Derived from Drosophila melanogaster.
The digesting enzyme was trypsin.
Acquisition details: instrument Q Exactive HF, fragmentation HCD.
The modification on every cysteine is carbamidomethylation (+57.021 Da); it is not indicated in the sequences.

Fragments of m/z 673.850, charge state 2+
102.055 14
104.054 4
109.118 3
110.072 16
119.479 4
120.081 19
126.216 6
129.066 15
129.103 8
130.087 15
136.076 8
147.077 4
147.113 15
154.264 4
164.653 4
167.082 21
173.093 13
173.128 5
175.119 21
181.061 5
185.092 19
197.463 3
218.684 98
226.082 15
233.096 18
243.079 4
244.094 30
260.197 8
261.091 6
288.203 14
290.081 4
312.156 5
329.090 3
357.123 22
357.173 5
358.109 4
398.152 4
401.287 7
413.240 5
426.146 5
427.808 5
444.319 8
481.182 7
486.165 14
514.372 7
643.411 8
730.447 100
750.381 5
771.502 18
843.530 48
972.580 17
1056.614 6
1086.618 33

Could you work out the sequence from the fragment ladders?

Precursor at m/z 673.850 and 2+, hence neutral mass 1345.685 Da.

y ions read from the C-terminal end; the starting point is water plus a proton (19.018):
y1 175.119: +156.101 = R
y2 288.203: +113.084 = L/I
y3 401.287: +113.084 = L/I
y4 514.372: +113.085 = L/I
y5 643.411: +129.039 = E
y6 730.447: +87.036 = S
y7 843.530: +113.083 = L/I
y8 972.580: +129.050 = E
y9 1086.618: +114.038 = N
Difference between MH+ and the last y ion: 260.07 = a gap consistent with E + M

Combined: [gap 260.07]NELSELLLR. These steps give only the mass of each gap. Read L as L or I.

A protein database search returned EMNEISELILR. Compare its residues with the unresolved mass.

260.07 = EM (calculated 260.083)
Whole peptide: calculated 1345.691 Da, measured 1345.685.

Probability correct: 0.99
Peak annotations: 730.447 y6, 843.530 y7, 1086.618 y9, 244.094 NE internal, 357.123 b3-H2O, 175.119 y1, 233.096 a2, 972.580 y8, 226.082 NE-H2O internal, 486.165 b4-H2O, 102.055 a1, 288.203 y2, 643.411 y5, 514.372 y4, 401.287 y3, 261.091 b2, 104.054 imm. M, 243.079 b2-H2O, 358.109 b3-NH3